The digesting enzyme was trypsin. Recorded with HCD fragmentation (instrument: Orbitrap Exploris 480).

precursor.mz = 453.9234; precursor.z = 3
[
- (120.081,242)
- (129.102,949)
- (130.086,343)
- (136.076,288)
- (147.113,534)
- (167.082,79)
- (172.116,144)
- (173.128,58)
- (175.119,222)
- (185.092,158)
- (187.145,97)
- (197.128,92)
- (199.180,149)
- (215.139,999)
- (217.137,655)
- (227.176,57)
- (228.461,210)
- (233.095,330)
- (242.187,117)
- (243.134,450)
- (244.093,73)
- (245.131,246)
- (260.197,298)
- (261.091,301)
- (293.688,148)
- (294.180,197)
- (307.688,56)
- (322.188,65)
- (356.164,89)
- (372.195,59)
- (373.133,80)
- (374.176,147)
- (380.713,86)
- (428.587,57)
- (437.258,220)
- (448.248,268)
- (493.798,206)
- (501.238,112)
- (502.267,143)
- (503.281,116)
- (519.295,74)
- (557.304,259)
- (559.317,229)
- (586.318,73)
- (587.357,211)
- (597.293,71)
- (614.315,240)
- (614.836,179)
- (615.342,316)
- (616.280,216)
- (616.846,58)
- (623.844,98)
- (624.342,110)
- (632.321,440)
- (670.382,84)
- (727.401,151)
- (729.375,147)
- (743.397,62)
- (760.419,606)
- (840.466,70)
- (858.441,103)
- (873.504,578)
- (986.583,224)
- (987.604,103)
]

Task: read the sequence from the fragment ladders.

For the precursor at m/z 453.9234 in charge state 3+, the neutral mass is 1358.748 Da.

y series | from C-terminus | start H2O + H+ (19.018):
y1 147.113: +128.095 = K
y2 260.197: +113.084 = L/I
y4 503.281: +243.084 = a gap that fits D + Q, or E + N, or G + W (order open)
y5 632.321: +129.040 = E
y6 760.419: +128.098 = K
y7 873.504: +113.085 = L/I
y8 986.583: +113.079 = L/I
Final y -> MH+: 373.17 = a stretch of undetermined residues

b series | from N-terminus | start H+ (1.007):
b2 243.134: +242.127 = a gap that fits E + L/I, or K + N (order open)
b3 374.176: +131.042 = M

These steps get as far as [242.127 Da]MLLKE[243.084 Da]LK, leaving the gaps open. Any L could be I.

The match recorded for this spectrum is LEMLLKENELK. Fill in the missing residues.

LE accounts for the 242.127 gap (calc. 242.127).
NE accounts for the 243.084 gap (calc. 243.086).
The whole peptide comes to 1358.748 Da, against 1358.748 measured.

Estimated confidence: almost certain
Labelled peaks:
129.102	y1-H2O
130.086	y1-NH3
147.113	y1
199.180	internal LL-CO
215.139	a2
217.137	internal ML-CO
227.176	internal LL
233.095	internal EM-CO
242.187	y2-H2O
243.134	b2
244.093	internal EN
245.131	internal ML
260.197	y2
261.091	internal EM
356.164	b3-H2O
373.133	internal ENE
374.176	b3
380.713	y6^2
437.258	y7^2
448.248	parent-NH3^3
493.798	y8^2
503.281	y4
559.317	y9^2
614.315	y5-H2O
614.836	y10-H2O^2
623.844	y10^2
624.342	y10^2+i
632.321	y5
743.397	y6-NH3
760.419	y6
873.504	y7
986.583	y8